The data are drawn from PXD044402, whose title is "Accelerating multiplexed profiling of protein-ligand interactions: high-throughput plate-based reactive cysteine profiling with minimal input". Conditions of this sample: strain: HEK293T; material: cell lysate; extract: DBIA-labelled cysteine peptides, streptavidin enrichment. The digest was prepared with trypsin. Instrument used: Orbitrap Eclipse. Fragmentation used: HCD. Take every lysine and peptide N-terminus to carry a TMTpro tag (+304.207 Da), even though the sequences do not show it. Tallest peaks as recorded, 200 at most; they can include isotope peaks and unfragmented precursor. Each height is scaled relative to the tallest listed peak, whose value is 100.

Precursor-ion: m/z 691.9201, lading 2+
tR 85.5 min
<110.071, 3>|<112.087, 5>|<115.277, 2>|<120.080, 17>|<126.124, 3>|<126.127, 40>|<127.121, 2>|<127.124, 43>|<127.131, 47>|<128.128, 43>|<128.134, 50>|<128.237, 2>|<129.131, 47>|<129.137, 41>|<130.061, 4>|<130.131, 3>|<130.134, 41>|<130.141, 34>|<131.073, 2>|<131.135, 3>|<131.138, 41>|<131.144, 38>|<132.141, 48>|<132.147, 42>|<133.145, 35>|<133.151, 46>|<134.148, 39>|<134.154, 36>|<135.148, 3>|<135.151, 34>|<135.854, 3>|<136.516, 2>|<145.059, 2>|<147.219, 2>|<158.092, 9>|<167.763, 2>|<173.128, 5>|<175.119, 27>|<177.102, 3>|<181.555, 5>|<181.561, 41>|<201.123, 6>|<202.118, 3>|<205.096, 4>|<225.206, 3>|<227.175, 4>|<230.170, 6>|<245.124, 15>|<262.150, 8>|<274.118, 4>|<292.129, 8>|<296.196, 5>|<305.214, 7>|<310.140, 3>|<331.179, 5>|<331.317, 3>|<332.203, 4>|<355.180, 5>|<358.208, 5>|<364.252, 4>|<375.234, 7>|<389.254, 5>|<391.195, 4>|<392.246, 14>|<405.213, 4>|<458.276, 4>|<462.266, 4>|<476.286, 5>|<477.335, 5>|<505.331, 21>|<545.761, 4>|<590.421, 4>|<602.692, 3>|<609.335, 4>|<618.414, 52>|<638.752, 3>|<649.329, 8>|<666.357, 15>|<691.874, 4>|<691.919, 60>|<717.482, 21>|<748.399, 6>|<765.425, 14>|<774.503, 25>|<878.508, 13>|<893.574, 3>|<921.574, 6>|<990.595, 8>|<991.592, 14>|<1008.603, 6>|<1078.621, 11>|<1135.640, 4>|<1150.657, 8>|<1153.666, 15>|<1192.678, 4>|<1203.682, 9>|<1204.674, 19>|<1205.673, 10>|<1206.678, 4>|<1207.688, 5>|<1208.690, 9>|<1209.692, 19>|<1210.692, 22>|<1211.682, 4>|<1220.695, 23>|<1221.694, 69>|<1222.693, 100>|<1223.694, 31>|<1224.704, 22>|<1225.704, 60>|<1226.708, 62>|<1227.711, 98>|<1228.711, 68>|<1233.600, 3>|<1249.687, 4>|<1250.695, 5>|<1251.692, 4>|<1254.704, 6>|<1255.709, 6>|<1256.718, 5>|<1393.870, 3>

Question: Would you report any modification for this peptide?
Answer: No, there is none to report.

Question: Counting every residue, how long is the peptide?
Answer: Length: 10 residues.

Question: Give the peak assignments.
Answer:
mz,ion
112.087,immonium R-17
120.080,immonium F
126.124,tag reporter
126.127,tag reporter
127.121,tag reporter
127.124,tag reporter
127.131,tag reporter
128.128,tag reporter
128.134,tag reporter
129.131,tag reporter
129.137,tag reporter
130.131,tag reporter
130.134,tag reporter
130.141,tag reporter
131.135,tag reporter
131.138,tag reporter
131.144,tag reporter
132.141,tag reporter
132.147,tag reporter
133.145,tag reporter
133.151,tag reporter
134.148,tag reporter
134.154,tag reporter
135.148,tag reporter
135.151,tag reporter
158.092,y1-17
175.119,y1
245.124,y2-17
262.150,y2
274.118,int. GFS-18
292.129,int. GFS
305.214,whole tag
358.208,y3-17
364.252,a1
375.234,y3
391.195,int. VGFS
392.246,b1
405.213,int. GFSL
462.266,y4
477.335,a2
505.331,b2
590.421,a3
609.335,y5
618.414,b3
649.329,y6-17
666.357,y6
691.919,parent^2
717.482,b4
748.399,y7-17
765.425,y7
774.503,b5
878.508,y8
893.574,a6
921.574,b6
990.595,b7-18
991.592,y9
1008.603,b7

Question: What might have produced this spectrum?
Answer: SLLVGFSLSR (99%)

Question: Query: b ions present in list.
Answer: b1, b2, b3, b4, b5, b6 and b7.

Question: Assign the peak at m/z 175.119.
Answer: m/z 175.119 is assigned as y1, that is, the last residue (R), charge 1+.